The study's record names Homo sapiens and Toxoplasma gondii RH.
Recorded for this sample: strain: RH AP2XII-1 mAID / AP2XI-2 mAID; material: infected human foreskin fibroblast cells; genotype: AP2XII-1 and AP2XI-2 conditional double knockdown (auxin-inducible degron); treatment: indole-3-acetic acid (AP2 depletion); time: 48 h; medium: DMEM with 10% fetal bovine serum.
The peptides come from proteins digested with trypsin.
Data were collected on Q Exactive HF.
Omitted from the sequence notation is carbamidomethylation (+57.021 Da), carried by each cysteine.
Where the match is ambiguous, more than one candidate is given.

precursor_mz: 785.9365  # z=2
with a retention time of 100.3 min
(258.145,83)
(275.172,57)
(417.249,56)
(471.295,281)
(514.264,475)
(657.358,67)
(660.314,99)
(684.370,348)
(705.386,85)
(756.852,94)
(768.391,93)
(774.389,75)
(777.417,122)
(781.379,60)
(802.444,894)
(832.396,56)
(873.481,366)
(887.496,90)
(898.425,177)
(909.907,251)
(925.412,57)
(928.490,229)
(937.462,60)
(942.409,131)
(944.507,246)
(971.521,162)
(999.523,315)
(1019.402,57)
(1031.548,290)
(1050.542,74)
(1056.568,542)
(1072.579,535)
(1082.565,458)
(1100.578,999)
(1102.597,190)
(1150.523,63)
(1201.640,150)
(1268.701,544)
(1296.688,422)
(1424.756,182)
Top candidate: RLEN[+0.9840]GLPFATPVQK (good, 95%)
PTMs: deamidation on N4
Molecular formula: C71H115N19O21
Calculated mass: 1569.8515 Da
Error: +4.4 ppm
Share of listed intensity explained: 54%
Backbone bonds with an ion: 7 of 13
Source protein: ATP synthase subunit gamma, mitochondrial (BN1205_023860, B9PGP4)
Taxon: Toxoplasma gondii
Matched peaks:
(258.145,83) = y2-NH3
(275.172,57) = y2
(417.249,56) = n/a
(471.295,281) = y4
(514.264,475) = b4
(657.358,67) = n/a
(660.314,99) = n/a
(684.370,348) = b6
(705.386,85) = n/a
(756.852,94) = n/a
(768.391,93) = n/a
(774.389,75) = n/a
(777.417,122) = parent-NH3²⁺
(781.379,60) = n/a
(802.444,894) = n/a
(832.396,56) = n/a
(873.481,366) = n/a
(887.496,90) = y8
(898.425,177) = n/a
(909.907,251) = n/a
(925.412,57) = n/a
(928.490,229) = b8
(937.462,60) = n/a
(942.409,131) = n/a
(944.507,246) = n/a
(971.521,162) = n/a
(999.523,315) = b9
(1019.402,57) = n/a
(1031.548,290) = n/a
(1050.542,74) = n/a
(1056.568,542) = n/a
(1072.579,535) = a10
(1082.565,458) = b10-H2O
(1100.578,999) = b10
(1102.597,190) = n/a
(1150.523,63) = n/a
(1201.640,150) = n/a
(1268.701,544) = a12
(1296.688,422) = b12
(1424.756,182) = b13